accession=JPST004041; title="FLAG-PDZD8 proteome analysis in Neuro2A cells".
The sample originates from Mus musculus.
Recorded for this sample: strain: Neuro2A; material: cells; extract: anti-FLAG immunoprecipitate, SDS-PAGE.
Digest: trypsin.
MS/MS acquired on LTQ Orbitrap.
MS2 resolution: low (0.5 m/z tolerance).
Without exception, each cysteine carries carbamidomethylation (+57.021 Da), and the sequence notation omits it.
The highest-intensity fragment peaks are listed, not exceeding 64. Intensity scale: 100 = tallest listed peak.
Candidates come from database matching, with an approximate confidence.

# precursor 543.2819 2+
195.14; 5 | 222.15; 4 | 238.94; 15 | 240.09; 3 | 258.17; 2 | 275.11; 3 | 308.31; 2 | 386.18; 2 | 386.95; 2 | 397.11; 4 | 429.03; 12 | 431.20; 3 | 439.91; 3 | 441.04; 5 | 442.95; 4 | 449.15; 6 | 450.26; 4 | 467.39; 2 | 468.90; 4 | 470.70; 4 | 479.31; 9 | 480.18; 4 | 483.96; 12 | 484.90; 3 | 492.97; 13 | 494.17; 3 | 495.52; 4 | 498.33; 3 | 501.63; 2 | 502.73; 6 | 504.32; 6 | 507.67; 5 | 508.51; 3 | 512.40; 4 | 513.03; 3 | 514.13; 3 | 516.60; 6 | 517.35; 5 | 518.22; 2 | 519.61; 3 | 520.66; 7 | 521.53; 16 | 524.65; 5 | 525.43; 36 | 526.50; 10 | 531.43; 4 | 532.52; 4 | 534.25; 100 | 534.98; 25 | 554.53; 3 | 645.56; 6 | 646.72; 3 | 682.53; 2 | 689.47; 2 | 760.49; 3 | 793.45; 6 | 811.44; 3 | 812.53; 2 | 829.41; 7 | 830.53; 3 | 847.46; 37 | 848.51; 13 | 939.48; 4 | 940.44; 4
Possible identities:
- THSDLKEQK | 99%
Mods: none
Precursor error: -1.9 ppm
Explained intensity: 45%
Bond coverage: 6 of 8
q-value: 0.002
Neutral mass: 1084.549 Da
Residues the ladder does not order: L5-E7
Ions assigned: 238.94 = b2, 275.11 = y2, 386.18 = y3-H2O, 441.04 = b4, 483.96 = y8-H2O++, 492.97 = y8++, 534.25 = precursor-H2O++, 760.49 = y6, 811.44 = b7, 829.41 = y7-H2O, 830.53 = y7-H2O M+1, 847.46 = y7, 848.51 = y7 M+1, 939.48 = b8